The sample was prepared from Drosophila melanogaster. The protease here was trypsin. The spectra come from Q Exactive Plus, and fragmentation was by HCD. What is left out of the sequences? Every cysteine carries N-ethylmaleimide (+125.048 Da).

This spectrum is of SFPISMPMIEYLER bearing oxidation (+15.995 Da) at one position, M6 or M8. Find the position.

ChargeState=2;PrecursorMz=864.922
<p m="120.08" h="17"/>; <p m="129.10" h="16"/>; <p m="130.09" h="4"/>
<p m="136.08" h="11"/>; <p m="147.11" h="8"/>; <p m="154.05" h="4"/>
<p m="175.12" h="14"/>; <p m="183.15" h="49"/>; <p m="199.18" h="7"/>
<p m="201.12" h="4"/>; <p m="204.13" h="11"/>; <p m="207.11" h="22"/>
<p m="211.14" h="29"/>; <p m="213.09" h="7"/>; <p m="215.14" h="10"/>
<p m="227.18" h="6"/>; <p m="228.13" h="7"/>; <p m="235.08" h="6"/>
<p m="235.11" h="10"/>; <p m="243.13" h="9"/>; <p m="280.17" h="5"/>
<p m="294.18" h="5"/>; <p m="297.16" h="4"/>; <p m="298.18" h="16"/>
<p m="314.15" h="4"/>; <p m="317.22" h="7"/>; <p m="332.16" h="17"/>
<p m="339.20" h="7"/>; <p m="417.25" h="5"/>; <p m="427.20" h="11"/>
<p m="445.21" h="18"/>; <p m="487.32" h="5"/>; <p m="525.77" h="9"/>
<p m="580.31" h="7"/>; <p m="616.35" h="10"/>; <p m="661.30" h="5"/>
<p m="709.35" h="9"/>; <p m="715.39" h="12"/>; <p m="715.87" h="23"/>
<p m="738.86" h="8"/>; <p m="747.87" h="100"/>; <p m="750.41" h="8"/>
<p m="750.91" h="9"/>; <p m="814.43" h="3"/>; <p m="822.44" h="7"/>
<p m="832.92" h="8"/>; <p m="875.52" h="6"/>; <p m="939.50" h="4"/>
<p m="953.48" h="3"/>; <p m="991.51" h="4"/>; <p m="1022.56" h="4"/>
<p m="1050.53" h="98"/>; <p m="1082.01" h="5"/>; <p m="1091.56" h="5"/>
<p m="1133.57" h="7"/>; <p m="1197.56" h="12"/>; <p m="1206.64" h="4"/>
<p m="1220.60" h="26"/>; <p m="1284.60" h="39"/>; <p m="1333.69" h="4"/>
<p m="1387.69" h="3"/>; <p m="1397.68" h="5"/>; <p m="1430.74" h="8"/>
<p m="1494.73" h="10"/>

The modification is assigned to M6: SFPISM(ox)PMIEYLER. Ion evidence (y8²⁺ at 525.77, y7 at 953.48 and y8 at 1050.53) fits M6, not M8.

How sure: confident
Interpreted peaks:
  747.87 y12²⁺
  1050.53 y8
  183.15 int(PI-CO)
  1284.60 y10
  211.14 int(PI)
  1220.60 y10-CH4SO
  715.87 y12-CH4SO²⁺
  207.11 a2
  445.21 int(PISM(ox))
  120.08 F immonium
  332.16 b3
  298.18 int(PIS)
  175.12 y1
  1197.56 y9
  136.08 Y immonium
  235.11 b2
  215.14 int(IE-CO)
  1494.73 y12
  243.13 int(IE)
  709.35 y5
  525.77 y8²⁺
  1430.74 y12-CH4SO
  832.92 precursor-CH4SO²⁺
  738.86 y12-H2O²⁺
  580.31 y4
  1133.57 y9-CH4SO
  822.44 y6
  235.08 int(SM(ox))
  280.17 int(PIS-H2O)
  417.25 y3
  661.30 b6-H2O
  1397.68 y11
  201.12 int(IS)
  1333.69 y11-CH4SO
  314.15 b3-H2O
  953.48 y7